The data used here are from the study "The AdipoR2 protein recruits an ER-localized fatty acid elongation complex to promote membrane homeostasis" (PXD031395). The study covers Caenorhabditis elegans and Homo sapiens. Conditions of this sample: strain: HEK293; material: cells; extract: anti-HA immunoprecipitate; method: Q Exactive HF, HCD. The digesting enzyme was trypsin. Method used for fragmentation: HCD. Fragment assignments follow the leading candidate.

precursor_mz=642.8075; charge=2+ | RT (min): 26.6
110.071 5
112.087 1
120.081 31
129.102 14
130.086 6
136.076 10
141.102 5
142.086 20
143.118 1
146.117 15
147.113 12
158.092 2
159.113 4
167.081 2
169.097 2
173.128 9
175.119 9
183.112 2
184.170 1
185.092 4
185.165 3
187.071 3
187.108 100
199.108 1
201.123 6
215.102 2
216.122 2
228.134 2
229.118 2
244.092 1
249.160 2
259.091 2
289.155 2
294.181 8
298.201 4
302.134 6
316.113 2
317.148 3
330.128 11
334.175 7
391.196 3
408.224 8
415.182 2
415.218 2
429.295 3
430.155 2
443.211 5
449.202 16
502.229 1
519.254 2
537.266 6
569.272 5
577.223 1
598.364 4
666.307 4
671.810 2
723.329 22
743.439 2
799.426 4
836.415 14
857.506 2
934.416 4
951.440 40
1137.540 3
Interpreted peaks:
* 147.113 = y1 +K
* 294.181 = y2 +F
* 408.224 = y3 +N
* 537.266 = y4 +E
* 666.307 = y5 +E
* 723.329 = y6 +G
* 836.415 = y7 +L
* 951.440 = y8 +D
* 1137.540 = y9 +K(+58.01)
* 569.272 = y9++
* 334.175 = b2 +FK(+58.01)
* 449.202 = b3 +D
* 129.102 = y1-H2O
* 130.086 = y1-NH3
* 391.196 = y3-NH3
* 519.254 = y4-H2O
* 934.416 = y8-NH3
* 317.148 = b2-NH3
* 187.071 = internal GE
* 201.123 = internal DL-CO
* 229.118 = internal DL
* 244.092 = internal EN
* 259.091 = internal EE
* 302.134 = internal K(+58.01)D
* 316.113 = internal GEE
* 415.182 = internal DLGE
* 415.218 = internal K(+58.01)DL
* 430.155 = internal GEEN
* 120.081 = Imm-F
ID: FK(+58.01)DLGEENFK
Confidence in the match: more likely than not, 75%
Alternatives: none close
Observed mass: 1283.600 Da